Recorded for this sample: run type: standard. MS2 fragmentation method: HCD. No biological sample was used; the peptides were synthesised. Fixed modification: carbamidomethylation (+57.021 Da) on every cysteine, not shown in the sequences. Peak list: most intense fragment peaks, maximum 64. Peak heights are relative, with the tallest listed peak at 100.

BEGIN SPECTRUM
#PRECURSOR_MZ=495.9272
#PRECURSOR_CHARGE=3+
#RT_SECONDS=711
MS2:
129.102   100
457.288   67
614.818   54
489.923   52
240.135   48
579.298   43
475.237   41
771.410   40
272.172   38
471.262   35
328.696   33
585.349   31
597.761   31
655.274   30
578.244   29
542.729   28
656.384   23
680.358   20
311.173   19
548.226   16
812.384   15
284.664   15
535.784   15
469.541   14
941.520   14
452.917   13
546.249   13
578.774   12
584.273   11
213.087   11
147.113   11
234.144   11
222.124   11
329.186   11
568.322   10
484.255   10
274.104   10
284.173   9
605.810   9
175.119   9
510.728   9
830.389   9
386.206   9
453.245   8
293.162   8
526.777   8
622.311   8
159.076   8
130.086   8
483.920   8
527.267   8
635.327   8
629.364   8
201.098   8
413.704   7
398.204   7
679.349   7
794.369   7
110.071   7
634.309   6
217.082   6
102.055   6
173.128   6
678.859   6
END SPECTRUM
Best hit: EKASEGLDAQGKPR
Estimated confidence: 99%
Alternatives: none found
Mods: none
Monoisotopic mass: 1484.7583 Da
Explained intensity: 56%
Backbone bonds with an ion: 11 of 13
Stretches of unproven order: G6-L7, G11-K12
Assignments: a1 = 102.06 | internal AS = 159.08 | y1 = 175.12 | internal SE = 217.08 | b2-H2O = 240.14 | y2 = 272.17 | internal SEG = 274.10 | y5-NH3²⁺ = 284.66 | b3-H2O = 311.17 | y6²⁺ = 328.70 | b3 = 329.19 | y7²⁺ = 386.21 | b4-H2O = 398.20 | y4 = 457.29 | y9²⁺ = 471.26 | prec-H2O³⁺ = 489.92 | y10-H2O²⁺ = 526.78 | y10-NH3²⁺ = 527.27 | y10²⁺ = 535.78 | y5-NH3 = 568.32 | y11²⁺ = 579.30 | b6-H2O = 584.27 | y5 = 585.35 | y12-H2O²⁺ = 605.81 | y12²⁺ = 614.82 | y6 = 656.38 | y13²⁺ = 678.86 | y7 = 771.41 | b8-H2O = 812.38 | b8 = 830.39 | y9 = 941.52